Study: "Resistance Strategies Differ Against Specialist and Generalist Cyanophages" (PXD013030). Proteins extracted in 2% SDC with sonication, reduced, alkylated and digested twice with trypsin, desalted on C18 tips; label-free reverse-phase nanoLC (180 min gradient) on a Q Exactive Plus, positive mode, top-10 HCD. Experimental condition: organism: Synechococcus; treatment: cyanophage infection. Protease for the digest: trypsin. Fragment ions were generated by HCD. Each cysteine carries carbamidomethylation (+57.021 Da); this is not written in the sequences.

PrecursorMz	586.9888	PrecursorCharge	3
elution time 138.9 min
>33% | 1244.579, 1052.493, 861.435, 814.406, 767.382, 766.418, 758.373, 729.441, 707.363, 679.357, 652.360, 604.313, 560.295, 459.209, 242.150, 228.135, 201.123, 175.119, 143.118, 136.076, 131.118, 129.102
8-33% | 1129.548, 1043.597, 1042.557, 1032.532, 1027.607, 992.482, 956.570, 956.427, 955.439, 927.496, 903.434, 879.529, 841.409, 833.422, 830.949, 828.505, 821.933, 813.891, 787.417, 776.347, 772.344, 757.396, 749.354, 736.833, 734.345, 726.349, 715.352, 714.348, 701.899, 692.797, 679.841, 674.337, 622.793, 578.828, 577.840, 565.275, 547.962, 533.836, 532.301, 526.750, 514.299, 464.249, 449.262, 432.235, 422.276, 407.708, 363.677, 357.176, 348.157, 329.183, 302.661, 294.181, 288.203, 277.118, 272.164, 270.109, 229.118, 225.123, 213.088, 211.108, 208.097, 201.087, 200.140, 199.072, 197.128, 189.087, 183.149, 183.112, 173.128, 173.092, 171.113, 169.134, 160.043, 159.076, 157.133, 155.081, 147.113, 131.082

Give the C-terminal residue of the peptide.
Arginine (R)

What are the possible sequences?
VQEVFEAQVNQALKR
Confidence in the match: high

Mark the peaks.
- 175.119: y_1
- 729.441: y_6
- 828.505: y_7
- 956.570: y_8
- 1027.607: y_9
- 514.299: y_9^2
- 578.828: y_10^2
- 652.360: y_11^2
- 701.899: y_12^2
- 766.418: y_13^2
- 228.135: b_2
- 357.176: b_3
- 821.933: y_14-NH3^2
- 211.108: b_2-NH3
- 714.348: b_6-H2O
- 200.140: a_2
- 329.183: a_3
- 348.157: int. FEA
Probable co-eluting peptide: RFQQFPGMYPTMAGK (3+, m/z 586.95): y_1 147.113, b_3 432.235, b_4 560.295, y_6 604.313, b_5 707.363, y_7 767.382, b_7 861.435, y_9 955.439, b_8 992.482, y_10 1052.493